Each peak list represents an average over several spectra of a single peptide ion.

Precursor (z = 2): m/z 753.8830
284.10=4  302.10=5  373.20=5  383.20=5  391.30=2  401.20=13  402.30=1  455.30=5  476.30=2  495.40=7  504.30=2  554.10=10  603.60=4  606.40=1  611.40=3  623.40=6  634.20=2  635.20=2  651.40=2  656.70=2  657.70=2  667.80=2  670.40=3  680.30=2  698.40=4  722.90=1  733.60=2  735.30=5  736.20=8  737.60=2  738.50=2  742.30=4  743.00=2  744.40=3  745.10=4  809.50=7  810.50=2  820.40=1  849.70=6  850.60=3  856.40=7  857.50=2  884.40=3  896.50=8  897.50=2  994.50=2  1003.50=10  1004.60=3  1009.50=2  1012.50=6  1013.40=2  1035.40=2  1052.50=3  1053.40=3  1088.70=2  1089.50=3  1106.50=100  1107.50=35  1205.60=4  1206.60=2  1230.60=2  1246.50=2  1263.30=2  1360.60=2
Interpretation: ATEVPLSWQSFNK
Chance of being right: 99%
Modified residues: none
Elemental formula: C69H103N17O21
What each peak is: 495.40 -> y4 | 623.40 -> y5 | 809.50 -> y6 | 896.50 -> y7 | 1106.50 -> y9 | 554.10 -> y9 2+ | 1205.60 -> y10 | 302.10 -> b3 | 401.20 -> b4 | 611.40 -> b6 | 698.40 -> b7 | 884.40 -> b8 | 1012.50 -> b9 | 1246.50 -> b11 | 1360.60 -> b12 | 1089.50 -> y9-NH3 | 284.10 -> b3-H2O | 383.20 -> b4-H2O | 994.50 -> b9-H2O | 373.20 -> a4 | 670.40 -> a7 | 402.30 -> b4 M+1 | 810.50 -> y6 M+1 | 897.50 -> y7 M+1 | 1013.40 -> b9 M+1 | 1107.50 -> y9 M+1 | 1206.60 -> y10 M+1

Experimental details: Sample from Rattus norvegicus. The fragments were produced by CID. Fragment tolerance: 0.5 m/z.